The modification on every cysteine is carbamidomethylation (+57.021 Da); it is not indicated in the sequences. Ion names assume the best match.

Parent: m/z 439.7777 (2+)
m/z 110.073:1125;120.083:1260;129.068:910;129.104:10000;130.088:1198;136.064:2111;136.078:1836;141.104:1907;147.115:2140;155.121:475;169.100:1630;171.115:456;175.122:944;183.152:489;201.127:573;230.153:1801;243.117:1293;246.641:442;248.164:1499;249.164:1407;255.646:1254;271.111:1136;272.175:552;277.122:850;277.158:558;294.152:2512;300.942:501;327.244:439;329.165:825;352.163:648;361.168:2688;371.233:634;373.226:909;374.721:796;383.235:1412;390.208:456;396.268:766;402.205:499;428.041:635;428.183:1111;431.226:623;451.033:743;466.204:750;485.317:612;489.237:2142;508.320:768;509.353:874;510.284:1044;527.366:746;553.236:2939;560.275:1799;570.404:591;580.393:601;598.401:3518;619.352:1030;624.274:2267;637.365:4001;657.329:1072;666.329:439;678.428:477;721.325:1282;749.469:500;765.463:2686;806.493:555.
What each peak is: y1 147.115 | y2 248.164 | y4 508.320 | y5 637.365 | y6 765.463 | y6 2+ 383.235 | b3 371.233 | y1-H2O 129.104 | y1-NH3 130.088 | y2-H2O 230.153 | y5-H2O 619.352 | y6-NH3 2+ 374.721 | int(EFI) 390.208 | imm F 120.083
Peptide matches:
1. IKEFITK: confident, 98%
PTMs: none
Explained intensity: 35%
Bond coverage: 5 of 6
Precursor neutral mass: 877.541 Da
Likely also present: KVVISAPASGDM[Oxidation]K, 3+, precursor 440.25. Ions: y2 294.152 | b3 327.244 | y4 466.204 | b5 527.366 | y5 553.236 | b6 598.401 | y6 624.274 | y7 721.325

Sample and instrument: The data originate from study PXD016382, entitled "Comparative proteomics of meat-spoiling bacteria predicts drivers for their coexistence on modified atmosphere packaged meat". Recorded for this sample: material: bacterial cells; medium: meat simulation medium; time: exponential growth phase. Peptides were generated by digestion with trypsin. MS/MS on Q Exactive HF-X, fragmentation by HCD.